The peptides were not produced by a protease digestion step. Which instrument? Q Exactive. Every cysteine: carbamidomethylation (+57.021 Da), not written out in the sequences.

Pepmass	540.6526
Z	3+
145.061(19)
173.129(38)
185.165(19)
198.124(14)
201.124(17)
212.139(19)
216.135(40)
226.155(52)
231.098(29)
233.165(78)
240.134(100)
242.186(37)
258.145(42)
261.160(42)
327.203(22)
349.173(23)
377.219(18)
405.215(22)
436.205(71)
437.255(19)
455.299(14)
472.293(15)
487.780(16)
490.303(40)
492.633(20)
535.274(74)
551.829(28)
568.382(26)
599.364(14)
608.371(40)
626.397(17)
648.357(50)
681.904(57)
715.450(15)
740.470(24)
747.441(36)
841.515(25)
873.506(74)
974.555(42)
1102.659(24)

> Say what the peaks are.
240.134: b3-H2O; 233.165: internal LF-CO; 873.506: y8; 535.274: y5; 436.205: y4; 681.904: y12++; 226.155: internal PK; 648.357: y6; 261.160: internal LF; 258.145: b3; 974.555: y9; 490.303: internal FLKT; 216.135: internal SK; 608.371: y11++; 173.129: internal SL-CO; 242.186: internal LK; 747.441: b7; 551.829: y10++; 1102.659: y10; 349.173: y3; 327.203: internal KTP; 405.215: b4; 492.633: y13+++; 145.061: b2; 437.255: y8++; 377.219: a4; 201.124: internal SL; 487.780: y9++; 455.299: internal KTPK; 599.364: y11-H2O++; 198.124: internal SK-H2O

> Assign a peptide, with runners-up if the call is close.
GSLFLKTPKIVSSKD (high)